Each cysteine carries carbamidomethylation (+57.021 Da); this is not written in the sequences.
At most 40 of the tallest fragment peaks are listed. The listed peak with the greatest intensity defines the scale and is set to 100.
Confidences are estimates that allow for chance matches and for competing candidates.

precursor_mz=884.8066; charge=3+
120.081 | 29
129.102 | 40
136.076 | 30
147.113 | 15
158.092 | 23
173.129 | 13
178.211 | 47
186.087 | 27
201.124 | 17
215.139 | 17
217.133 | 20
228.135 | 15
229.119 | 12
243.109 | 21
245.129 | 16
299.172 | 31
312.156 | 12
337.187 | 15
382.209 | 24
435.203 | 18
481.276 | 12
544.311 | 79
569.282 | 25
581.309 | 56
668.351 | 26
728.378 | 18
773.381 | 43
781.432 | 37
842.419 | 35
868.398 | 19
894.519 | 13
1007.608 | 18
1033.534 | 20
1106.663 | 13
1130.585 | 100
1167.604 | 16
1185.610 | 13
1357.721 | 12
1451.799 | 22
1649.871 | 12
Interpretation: no confident match
Neutral mass: 2651.398 Da

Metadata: Taxon: Borreliella burgdorferi. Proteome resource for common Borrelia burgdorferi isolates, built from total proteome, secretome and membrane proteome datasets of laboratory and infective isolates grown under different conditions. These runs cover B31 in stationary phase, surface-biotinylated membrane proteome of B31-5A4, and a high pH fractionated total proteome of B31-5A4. Conditions of this sample: run type: fraction series; strain: B31-5A4; extract: total proteome, high pH reversed-phase fractionation; fraction: fraction 11.